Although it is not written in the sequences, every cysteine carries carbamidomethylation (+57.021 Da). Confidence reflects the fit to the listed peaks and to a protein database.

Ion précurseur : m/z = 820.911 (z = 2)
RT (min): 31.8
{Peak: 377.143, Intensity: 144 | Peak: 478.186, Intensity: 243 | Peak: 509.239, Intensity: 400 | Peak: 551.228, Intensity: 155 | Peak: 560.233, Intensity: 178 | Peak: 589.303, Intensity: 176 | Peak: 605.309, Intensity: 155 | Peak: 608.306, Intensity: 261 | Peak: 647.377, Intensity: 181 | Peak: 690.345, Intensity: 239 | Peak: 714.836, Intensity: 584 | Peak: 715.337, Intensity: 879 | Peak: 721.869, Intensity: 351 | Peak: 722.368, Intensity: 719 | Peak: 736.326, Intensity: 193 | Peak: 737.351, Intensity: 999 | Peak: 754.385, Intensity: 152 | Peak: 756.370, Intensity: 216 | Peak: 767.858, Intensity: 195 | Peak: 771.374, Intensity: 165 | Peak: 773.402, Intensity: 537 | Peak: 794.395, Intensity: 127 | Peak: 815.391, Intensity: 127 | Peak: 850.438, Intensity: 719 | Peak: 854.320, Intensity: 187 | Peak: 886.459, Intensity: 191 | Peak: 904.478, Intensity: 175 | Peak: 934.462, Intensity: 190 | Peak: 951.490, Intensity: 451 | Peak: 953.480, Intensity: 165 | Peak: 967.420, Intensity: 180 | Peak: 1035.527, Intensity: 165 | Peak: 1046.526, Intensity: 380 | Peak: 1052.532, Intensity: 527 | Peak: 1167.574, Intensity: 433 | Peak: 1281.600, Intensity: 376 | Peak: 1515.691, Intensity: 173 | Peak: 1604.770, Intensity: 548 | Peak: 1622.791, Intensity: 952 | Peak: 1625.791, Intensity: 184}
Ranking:
1. VLFNDTTIEVNYGR [near certain, 99%]
PTMs: none
Formula: C73H113N19O24
Calculated mass: 1639.8206 Da
Share of listed intensity explained: 53%
Cleavages seen: 10 of 13
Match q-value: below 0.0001
Protein: ABC transporter domain-containing protein (PDIGIT_LOCUS7084, A0A9W4UFN9)
Position in protein: 100-113
Precursor neutral mass: 1639.807 Da
Stretches of unproven order: N11-R14
Peak identities:
{Peak: 377.143, Intensity: 144 [internal-FND] | Peak: 478.186, Intensity: 243 [?] | Peak: 509.239, Intensity: 400 [y4] | Peak: 551.228, Intensity: 155 [?] | Peak: 560.233, Intensity: 178 [?] | Peak: 589.303, Intensity: 176 [b5] | Peak: 605.309, Intensity: 155 [?] | Peak: 608.306, Intensity: 261 [y5] | Peak: 647.377, Intensity: 181 [?] | Peak: 690.345, Intensity: 239 [b6] | Peak: 714.836, Intensity: 584 [y12 2+] | Peak: 715.337, Intensity: 879 [y12 2+ isotope] | Peak: 721.869, Intensity: 351 [?] | Peak: 722.368, Intensity: 719 [?] | Peak: 736.326, Intensity: 193 [?] | Peak: 737.351, Intensity: 999 [y6] | Peak: 754.385, Intensity: 152 [?] | Peak: 756.370, Intensity: 216 [?] | Peak: 767.858, Intensity: 195 [?] | Peak: 771.374, Intensity: 165 [y13 2+] | Peak: 773.402, Intensity: 537 [?] | Peak: 794.395, Intensity: 127 [?] | Peak: 815.391, Intensity: 127 [?] | Peak: 850.438, Intensity: 719 [y7] | Peak: 854.320, Intensity: 187 [?] | Peak: 886.459, Intensity: 191 [b8-H2O] | Peak: 904.478, Intensity: 175 [b8] | Peak: 934.462, Intensity: 190 [y8-NH3] | Peak: 951.490, Intensity: 451 [y8] | Peak: 953.480, Intensity: 165 [?] | Peak: 967.420, Intensity: 180 [?] | Peak: 1035.527, Intensity: 165 [y9-NH3] | Peak: 1046.526, Intensity: 380 [?] | Peak: 1052.532, Intensity: 527 [y9] | Peak: 1167.574, Intensity: 433 [y10] | Peak: 1281.600, Intensity: 376 [y11] | Peak: 1515.691, Intensity: 173 [?] | Peak: 1604.770, Intensity: 548 [?] | Peak: 1622.791, Intensity: 952 [?] | Peak: 1625.791, Intensity: 184 [?]}

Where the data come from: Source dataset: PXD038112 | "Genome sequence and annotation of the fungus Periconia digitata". Biological source: Periconia digitata. The sample: strain: Y3 (CNCM I-4278); material: mycelium. The enzyme used for digestion was trypsin. The data come from timsTOF Pro.